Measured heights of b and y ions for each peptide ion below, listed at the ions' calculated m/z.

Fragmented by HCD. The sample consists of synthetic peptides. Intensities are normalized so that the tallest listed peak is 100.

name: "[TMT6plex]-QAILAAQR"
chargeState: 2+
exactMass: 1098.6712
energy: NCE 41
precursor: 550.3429
m_z: [175.12, 303.18, 358.23, 374.21, 429.27, 445.25, 542.35, 558.34, 655.43, 671.42, 726.47, 742.46, 797.51]
intensity: [100.0, 6.0, 40.0, 6.0, 53.0, 12.0, 72.0, 14.0, 59.0, 11.0, 43.0, 32.0, 15.0]
assignment: ["y1", "y2", "b1", "y3", "b2", "y4", "b3", "y5", "b4", "y6", "b5", "y7", "b6"]

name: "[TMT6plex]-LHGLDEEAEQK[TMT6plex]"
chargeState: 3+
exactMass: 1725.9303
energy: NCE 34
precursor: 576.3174
m_z: [240.66, 252.67, 269.17, 325.71, 343.25, 376.28, 383.23, 447.75, 480.31, 504.33, 512.27, 537.33, 547.79, 612.31, 633.38, 650.42, 704.41, 765.45, 833.46, 894.49, 962.50, 1023.53, 1077.53, 1094.57, 1223.61]
intensity: [13.0, 4.0, 23.0, 10.0, 11.0, 54.0, 100.0, 57.0, 16.0, 48.0, 53.0, 18.0, 20.0, 3.0, 26.0, 10.0, 19.0, 11.0, 5.0, 5.0, 1.0, 5.0, 2.0, 2.0, 1.0]
assignment: ["b2 2+", "y2 2+", "b3 2+", "b4 2+", "b1", "y1", "b5 2+", "b6 2+", "b2", "y2", "b7 2+", "b3", "b8 2+", "b9 2+", "y3", "b4", "y4", "b5", "y5", "b6", "y6", "b7", "y7", "b8", "b9"]

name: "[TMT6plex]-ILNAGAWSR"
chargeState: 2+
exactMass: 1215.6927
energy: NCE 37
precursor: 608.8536
m_z: [175.12, 262.15, 343.25, 448.23, 456.34, 519.27, 570.38, 576.29, 641.42, 647.33, 698.44, 761.37, 769.48, 874.45, 955.56]
intensity: [62.0, 10.0, 72.0, 6.0, 31.0, 3.0, 34.0, 15.0, 18.0, 17.0, 58.0, 42.0, 100.0, 99.0, 14.0]
assignment: ["y1", "y2", "b1", "y3", "b2", "y4", "b3", "y5", "b4", "y6", "b5", "y7", "b6", "y8", "b7"]

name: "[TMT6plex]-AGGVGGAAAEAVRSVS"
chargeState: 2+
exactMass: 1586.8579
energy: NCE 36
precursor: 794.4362
m_z: [205.12, 301.21, 358.23, 415.25, 448.25, 514.32, 547.32, 571.34, 618.36, 628.36, 648.86, 692.38, 699.40, 741.91, 747.40, 770.44, 818.44, 841.47, 889.47, 960.51, 970.52, 1017.53, 1041.55, 1074.55, 1140.62, 1173.62, 1230.64, 1287.67]
intensity: [5.0, 84.0, 34.0, 59.0, 16.0, 69.0, 10.0, 29.0, 81.0, 26.0, 100.0, 74.0, 49.0, 92.0, 11.0, 67.0, 16.0, 43.0, 18.0, 8.0, 71.0, 17.0, 38.0, 55.0, 12.0, 13.0, 11.0, 36.0]
assignment: ["y2", "b1", "b2", "b3", "y4", "b4", "y5", "b5", "y6", "b6", "b13 2+", "b14 2+", "b7", "b15 2+", "y7", "b8", "y8", "b9", "y9", "y10", "b10", "y11", "b11", "y12", "b12", "y13", "y14", "y15"]